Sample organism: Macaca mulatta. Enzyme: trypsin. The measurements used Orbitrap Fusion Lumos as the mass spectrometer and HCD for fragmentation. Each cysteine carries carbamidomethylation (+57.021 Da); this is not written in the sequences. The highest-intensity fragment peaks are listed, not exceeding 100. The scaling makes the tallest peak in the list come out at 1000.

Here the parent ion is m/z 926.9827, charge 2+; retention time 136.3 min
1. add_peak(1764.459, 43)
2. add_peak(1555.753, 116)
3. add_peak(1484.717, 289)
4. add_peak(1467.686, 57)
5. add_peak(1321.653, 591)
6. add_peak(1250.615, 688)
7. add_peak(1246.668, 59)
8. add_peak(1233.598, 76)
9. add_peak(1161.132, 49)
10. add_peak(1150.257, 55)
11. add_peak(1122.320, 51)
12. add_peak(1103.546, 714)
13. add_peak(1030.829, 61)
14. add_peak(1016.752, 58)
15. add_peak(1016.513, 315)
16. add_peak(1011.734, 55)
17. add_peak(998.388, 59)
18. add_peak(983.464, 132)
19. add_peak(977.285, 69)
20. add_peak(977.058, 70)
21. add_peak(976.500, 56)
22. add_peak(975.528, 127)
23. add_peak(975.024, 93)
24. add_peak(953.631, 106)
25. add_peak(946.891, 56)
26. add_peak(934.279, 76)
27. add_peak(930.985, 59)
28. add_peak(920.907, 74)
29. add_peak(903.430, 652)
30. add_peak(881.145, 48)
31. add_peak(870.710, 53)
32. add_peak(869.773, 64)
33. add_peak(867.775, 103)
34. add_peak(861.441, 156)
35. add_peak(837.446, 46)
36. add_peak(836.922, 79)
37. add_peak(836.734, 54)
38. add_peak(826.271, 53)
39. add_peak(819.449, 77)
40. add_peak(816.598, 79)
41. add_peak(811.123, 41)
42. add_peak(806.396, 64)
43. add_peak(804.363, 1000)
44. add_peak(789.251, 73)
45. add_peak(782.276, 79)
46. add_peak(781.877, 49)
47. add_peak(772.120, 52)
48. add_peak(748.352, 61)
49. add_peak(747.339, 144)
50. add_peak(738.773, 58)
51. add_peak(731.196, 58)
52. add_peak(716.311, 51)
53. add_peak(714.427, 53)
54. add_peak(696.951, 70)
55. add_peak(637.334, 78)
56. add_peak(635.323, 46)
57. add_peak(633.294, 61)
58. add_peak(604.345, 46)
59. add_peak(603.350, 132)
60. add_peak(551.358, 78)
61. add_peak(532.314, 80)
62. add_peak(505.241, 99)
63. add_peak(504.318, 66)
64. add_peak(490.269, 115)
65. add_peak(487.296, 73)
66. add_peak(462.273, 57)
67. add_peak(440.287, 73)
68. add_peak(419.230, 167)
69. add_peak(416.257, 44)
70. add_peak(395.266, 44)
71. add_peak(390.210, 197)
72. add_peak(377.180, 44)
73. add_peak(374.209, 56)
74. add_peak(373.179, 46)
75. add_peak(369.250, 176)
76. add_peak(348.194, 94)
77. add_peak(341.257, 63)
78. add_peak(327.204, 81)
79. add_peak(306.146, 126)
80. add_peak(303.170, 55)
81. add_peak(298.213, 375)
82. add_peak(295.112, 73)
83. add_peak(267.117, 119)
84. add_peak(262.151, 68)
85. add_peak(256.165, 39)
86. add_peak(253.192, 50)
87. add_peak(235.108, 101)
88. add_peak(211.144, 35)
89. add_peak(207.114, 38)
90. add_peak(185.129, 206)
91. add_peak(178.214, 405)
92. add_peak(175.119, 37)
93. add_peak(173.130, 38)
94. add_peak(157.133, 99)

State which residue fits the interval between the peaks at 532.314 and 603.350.
Gap of 71.036 observed, consistent with residue mass 71.037 for alanine (A).

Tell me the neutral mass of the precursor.
The calculation (m/z − 1.00728) × 2 returns 1851.951 Da.

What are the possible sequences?
ALLAYAFSLVGNQDQSR
Chance of being right: 0.99

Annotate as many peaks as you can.
y7 (804.36), y10 (1103.55), y11 (1250.62), y8 (903.43), y12 (1321.65), b3 (298.21), y9 (1016.51), y13 (1484.72), b2 (185.13), y3 (390.21), b4 (369.25), int. LAYA (419.23), y6 (747.34), b6 (603.35), int. AYA (306.15), y14 (1555.75), int. AY (235.11), a2 (157.13), y4 (505.24), int. LAY (348.19), b5 (532.31), b8-H2O (819.45), y11-NH3 (1233.60), y2 (262.15), a5 (504.32), a4 (341.26), y5 (633.29), y13-NH3 (1467.69), y3-NH3 (373.18), b8 (837.45), int. AY-CO (207.11), y1 (175.12)